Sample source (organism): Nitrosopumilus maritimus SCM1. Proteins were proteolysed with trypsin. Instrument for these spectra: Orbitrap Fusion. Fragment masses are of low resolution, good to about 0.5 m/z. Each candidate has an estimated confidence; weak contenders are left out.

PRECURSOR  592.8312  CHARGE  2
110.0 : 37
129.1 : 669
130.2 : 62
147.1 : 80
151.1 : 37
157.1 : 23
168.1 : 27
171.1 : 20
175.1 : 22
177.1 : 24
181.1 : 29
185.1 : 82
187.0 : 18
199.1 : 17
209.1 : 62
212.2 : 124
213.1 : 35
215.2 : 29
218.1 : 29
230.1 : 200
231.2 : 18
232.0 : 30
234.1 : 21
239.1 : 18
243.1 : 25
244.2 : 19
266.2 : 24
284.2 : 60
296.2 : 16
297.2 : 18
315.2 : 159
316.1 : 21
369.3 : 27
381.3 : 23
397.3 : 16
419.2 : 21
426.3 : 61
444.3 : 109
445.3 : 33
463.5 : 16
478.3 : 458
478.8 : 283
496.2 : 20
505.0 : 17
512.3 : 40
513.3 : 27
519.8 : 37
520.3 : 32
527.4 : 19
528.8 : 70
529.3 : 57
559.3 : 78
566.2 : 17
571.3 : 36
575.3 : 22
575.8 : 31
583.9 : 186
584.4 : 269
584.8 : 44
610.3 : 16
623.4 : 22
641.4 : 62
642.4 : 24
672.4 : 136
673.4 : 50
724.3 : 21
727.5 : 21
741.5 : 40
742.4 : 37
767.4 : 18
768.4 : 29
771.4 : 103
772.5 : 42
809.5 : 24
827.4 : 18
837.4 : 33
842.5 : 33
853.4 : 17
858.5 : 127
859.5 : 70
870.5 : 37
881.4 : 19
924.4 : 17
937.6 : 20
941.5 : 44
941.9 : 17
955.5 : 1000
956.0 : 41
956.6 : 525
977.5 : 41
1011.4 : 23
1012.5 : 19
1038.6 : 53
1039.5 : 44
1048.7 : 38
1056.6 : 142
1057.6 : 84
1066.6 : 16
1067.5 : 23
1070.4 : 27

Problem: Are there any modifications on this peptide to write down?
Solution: No, there is none to report.

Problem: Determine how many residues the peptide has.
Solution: Length: 11 residues.

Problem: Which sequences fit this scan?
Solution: KTPSVIDEPAK, 99%

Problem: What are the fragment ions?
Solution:
* 129.1 = y1-H2O
* 147.1 = y1
* 212.2 = b2-H2O
* 230.1 = b2
* 315.2 = y3
* 426.3 = y4-H2O
* 444.3 = y4
* 445.3 = y4 M+1
* 478.3 = y9^2
* 496.2 = b5-NH3
* 528.8 = y10^2
* 559.3 = y5
* 583.9 = precursor-H2O^2
* 672.4 = y6
* 673.4 = y6 M+1
* 724.3 = b7-NH3
* 741.5 = b7
* 771.4 = y7
* 772.5 = y7 M+1
* 842.5 = a8
* 858.5 = y8
* 859.5 = y8 M+1
* 870.5 = b8
* 955.5 = y9
* 1056.6 = y10
* 1057.6 = y10 M+1

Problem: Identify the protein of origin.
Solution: A-type ATP synthase subunit I (Nmar_1693, A9A2R2), residues 104 to 114.

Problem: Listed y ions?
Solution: y1, y3, y4, y5, y6, y7, y8, y9 and y10.